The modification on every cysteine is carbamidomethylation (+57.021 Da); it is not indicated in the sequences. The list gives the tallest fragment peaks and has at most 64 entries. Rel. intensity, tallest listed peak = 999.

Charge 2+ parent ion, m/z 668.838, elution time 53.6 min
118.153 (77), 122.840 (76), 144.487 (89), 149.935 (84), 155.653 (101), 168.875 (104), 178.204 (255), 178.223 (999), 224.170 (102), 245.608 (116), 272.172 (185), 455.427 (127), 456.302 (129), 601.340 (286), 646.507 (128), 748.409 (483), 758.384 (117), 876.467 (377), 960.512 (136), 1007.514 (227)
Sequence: ESLMQFSK(gg)PR (0.99)
Modifications: a diglycine remnant of ubiquitin on K8
Calculated monoisotopic mass: 1335.6605 Da
Matched intensity: 37%
Bonds covered: 5 of 9
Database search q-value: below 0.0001
Species: Homo sapiens
Annotation: 272.17 = y(2), 601.34 = y(4), 748.41 = y(5), 876.47 = y(6), 1007.51 = y(7)

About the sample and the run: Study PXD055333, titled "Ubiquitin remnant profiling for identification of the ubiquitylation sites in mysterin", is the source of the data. The analysed material came from Homo sapiens. Recorded for this sample: strain: HEK293T; material: cells; extract: K-ε-GG ubiquitin remnant peptide enrichment. The digestion used trypsin. For these measurements the instrument was Orbitrap Fusion Lumos and fragmentation was done by HCD.